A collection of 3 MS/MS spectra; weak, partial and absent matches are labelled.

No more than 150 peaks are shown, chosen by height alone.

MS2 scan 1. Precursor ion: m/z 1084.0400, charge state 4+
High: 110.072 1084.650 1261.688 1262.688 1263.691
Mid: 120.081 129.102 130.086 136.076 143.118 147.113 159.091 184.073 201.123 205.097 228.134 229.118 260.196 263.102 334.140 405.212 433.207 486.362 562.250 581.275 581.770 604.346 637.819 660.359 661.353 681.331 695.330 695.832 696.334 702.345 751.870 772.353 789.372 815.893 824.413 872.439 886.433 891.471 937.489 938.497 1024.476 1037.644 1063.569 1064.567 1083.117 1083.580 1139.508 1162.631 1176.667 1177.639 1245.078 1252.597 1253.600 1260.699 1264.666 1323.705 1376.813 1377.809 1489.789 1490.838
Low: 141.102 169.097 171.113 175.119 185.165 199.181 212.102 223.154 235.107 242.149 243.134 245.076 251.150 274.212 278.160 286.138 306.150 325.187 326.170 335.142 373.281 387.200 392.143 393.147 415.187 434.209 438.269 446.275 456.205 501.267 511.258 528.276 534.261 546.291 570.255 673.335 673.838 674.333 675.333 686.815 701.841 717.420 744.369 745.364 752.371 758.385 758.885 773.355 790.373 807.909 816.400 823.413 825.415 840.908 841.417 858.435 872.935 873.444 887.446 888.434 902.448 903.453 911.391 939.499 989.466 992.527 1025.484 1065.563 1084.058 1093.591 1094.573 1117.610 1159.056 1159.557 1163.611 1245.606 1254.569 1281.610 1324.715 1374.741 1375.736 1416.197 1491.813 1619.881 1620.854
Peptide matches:
* DLPAHFESNQIHIAGLVTASYAGEDFSHFLATSSLGTWLK isolated at M+2 0.99
Peak assignments:
| m/z | ion |
|---|---|
| 147.11 | y1+ |
| 260.20 | y2+ |
| 446.28 | y3+ |
| 604.35 | y5+ |
| 717.42 | y6+ |
| 992.53 | y9+ |
| 1063.57 | y10+ |
| 1176.67 | y11+ |
| 1323.71 | y12+ |
| 1159.06 | y21++ |
| 1245.08 | y23++ |
| 229.12 | b2+ |
| 326.17 | b3+ |
| 534.26 | b5+ |
| 681.33 | b6+ |
| 1139.51 | b10+ |
| 570.26 | b10++ |
| 1252.60 | b11+ |
| 695.33 | b12++ |
| 751.87 | b13++ |
| 815.89 | b15++ |
| 872.44 | b16++ |
| 129.10 | y1-H2O+ |
| 130.09 | y1-NH3+ |
| 989.47 | y18-H2O++ |
| 686.82 | b12-NH3++ |
| 1159.56 | b22-H2O++ |
| 201.12 | a2+ |
| 242.15 | internal IAG |
| 392.14 | internal EDF |
| 110.07 | imm H |
| 120.08 | imm F |
| 136.08 | imm Y |
| 159.09 | imm W |
| 695.83 | b12++ 13C |
| 696.33 | b12++ 13C2 |
| 752.37 | b13++ 13C |
| 816.40 | b15++ 13C |
| 872.94 | b16++ 13C |
| 873.44 | b16++ 13C2 |
| 1064.57 | y10+ 13C |
| 1065.56 | y10+ 13C2 |
| 1253.60 | b11+ 13C |
| 1324.72 | y12+ 13C |

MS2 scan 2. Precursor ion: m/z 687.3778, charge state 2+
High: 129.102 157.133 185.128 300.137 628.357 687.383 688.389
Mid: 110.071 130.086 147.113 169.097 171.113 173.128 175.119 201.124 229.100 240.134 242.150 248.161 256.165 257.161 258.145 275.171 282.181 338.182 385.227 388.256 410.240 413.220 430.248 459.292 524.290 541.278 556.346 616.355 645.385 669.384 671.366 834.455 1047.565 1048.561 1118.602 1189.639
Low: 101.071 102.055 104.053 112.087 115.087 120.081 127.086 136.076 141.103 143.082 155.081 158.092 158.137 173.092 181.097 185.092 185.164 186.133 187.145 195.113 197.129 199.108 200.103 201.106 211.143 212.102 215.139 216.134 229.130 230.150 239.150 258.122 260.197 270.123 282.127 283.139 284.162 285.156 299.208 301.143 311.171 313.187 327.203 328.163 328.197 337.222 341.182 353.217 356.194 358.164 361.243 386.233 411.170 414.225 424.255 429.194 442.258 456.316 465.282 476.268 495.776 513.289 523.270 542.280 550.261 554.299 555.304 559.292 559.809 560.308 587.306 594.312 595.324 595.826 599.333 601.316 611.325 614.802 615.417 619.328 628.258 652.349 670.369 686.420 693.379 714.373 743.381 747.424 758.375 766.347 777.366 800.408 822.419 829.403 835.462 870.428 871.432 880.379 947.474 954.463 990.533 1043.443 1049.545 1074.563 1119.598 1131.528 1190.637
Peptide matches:
* AIAAGGVSKE(+14.02)DLTK 0.60
* AIAAGGVSKED(+14.02)LTK 0.30
Too few site-determining ions to place the modification firmly.
Peak assignments (best match):
| m/z | ion |
|---|---|
| 147.11 | y1+ |
| 248.16 | y2+ |
| 361.24 | y3+ |
| 476.27 | y4+ |
| 619.33 | y5+ |
| 747.42 | y6+ |
| 834.46 | y7+ |
| 495.78 | y9++ |
| 1047.57 | y10+ |
| 524.29 | y10++ |
| 1118.60 | y11+ |
| 559.81 | y11++ |
| 1189.64 | y12+ |
| 595.32 | y12++ |
| 185.13 | b2+ |
| 256.17 | b3+ |
| 327.20 | b4+ |
| 129.10 | y1-H2O+ |
| 130.09 | y1-NH3+ |
| 230.15 | y2-H2O+ |
| 601.32 | y5-H2O+ |
| 157.13 | a2+ |
| 299.21 | a4+ |
| 687.38 | parent++ |
| 200.10 | internal AAG |
| 285.16 | internal AGGV |
| 313.19 | internal IAAG |
| 158.14 | a2+ 13C |
| 186.13 | b2+ 13C |
| 560.31 | y11++ 13C |
| 595.83 | y12++ 13C |
| 835.46 | y7+ 13C |
| 1048.56 | y10+ 13C |
| 1119.60 | y11+ 13C |
| 1190.64 | y12+ 13C |

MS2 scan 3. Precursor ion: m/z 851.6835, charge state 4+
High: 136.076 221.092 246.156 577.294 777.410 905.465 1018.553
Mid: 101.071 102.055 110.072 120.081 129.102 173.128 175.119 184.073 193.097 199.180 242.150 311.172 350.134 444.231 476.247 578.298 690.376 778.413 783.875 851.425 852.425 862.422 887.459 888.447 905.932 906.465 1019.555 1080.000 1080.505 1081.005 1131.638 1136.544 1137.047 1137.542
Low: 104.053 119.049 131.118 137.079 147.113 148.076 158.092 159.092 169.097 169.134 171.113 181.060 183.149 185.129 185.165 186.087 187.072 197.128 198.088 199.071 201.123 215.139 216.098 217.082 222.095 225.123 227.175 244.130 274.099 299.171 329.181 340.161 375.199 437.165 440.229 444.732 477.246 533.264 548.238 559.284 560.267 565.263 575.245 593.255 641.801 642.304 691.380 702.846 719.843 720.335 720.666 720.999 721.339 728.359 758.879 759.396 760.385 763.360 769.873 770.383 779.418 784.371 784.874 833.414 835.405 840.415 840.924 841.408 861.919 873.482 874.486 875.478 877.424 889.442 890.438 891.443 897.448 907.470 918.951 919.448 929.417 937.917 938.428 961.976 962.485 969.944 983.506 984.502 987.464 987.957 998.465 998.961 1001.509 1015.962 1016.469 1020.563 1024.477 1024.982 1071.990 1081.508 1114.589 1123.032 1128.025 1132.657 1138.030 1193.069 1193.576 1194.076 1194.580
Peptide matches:
* YGESGVYGFLNHLNAHDVGQLLLQSITTEAR isolated at M+1 0.99
Peak assignments:
| m/z | ion |
|---|---|
| 175.12 | y1+ |
| 246.16 | y2+ |
| 375.20 | y3+ |
| 476.25 | y4+ |
| 577.29 | y5+ |
| 690.38 | y6+ |
| 777.41 | y7+ |
| 905.47 | y8+ |
| 1018.55 | y9+ |
| 1131.64 | y10+ |
| 221.09 | b2+ |
| 350.13 | b3+ |
| 437.17 | b4+ |
| 593.26 | b6+ |
| 937.92 | b17++ |
| 987.46 | b18++ |
| 1015.96 | b19++ |
| 1080.00 | b20++ |
| 720.34 | b20+++ |
| 1136.54 | b21++ |
| 833.41 | b23+++ |
| 158.09 | y1-NH3+ |
| 559.28 | y5-H2O+ |
| 560.27 | y5-NH3+ |
| 759.40 | y7-H2O+ |
| 760.39 | y7-NH3+ |
| 887.46 | y8-H2O+ |
| 888.45 | y8-NH3+ |
| 444.23 | y8-H2O++ |
| 575.25 | b6-H2O+ |
| 929.42 | b17-NH3++ |
| 1128.03 | b21-NH3++ |
| 193.10 | a2+ |
| 565.26 | a6+ |
| 173.13 | internal SI-CO |
| 186.09 | internal NA |
| 187.07 | internal GE |
| 197.13 | internal IT-H2O |
| 198.09 | internal QS-H2O |
| 199.07 | internal ES-H2O |
| 199.18 | internal LL-CO |
| 201.12 | internal SI |
| 215.14 | internal IT |
| 216.10 | internal QS |
| 217.08 | internal ES |
| 227.18 | internal LL |
| 242.15 | internal QL |
| 244.13 | internal SGV |
| 299.17 | internal LNA |
| 311.17 | internal LQS-H2O |
| 329.18 | internal LQS |
| 101.07 | imm Q |
| 102.06 | imm E |
| 110.07 | imm H |
| 120.08 | imm F |
| 136.08 | imm Y |
| 137.08 | imm Y 13C |
| 222.10 | b2+ 13C |
| 444.73 | y8-H2O++ 13C |
| 477.25 | y4+ 13C |
| 578.30 | y5+ 13C |
| 691.38 | y6+ 13C |
| 720.67 | b20+++ 13C |
| 721.00 | b20+++ 13C2 |
| 721.34 | b20+++ 13C3 |
| 778.41 | y7+ 13C |
| 779.42 | y7+ 13C2 |
| 906.47 | y8+ 13C |
| 907.47 | y8+ 13C2 |
| 987.96 | b18++ 13C |
| 1016.47 | b19++ 13C |
| 1019.56 | y9+ 13C |
| 1020.56 | y9+ 13C2 |
| 1080.51 | b20++ 13C |
| 1081.01 | b20++ 13C2 |
| 1081.51 | b20++ 13C3 |
| 1137.05 | b21++ 13C |
| 1137.54 | b21++ 13C2 |

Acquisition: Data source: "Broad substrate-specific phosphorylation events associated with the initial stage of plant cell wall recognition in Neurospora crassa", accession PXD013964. The sample was obtained from Neurospora crassa. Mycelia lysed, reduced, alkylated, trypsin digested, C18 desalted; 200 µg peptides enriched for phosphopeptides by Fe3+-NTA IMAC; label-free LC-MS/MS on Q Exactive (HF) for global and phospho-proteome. Sample details: strain: FGSC 2489; genotype: wild type; medium: Vogel's salts, pre-grown on 2% sucrose; treatment: glucomannodextrins; dose: 2 mM; time: 2 minute. Digestion protease: trypsin.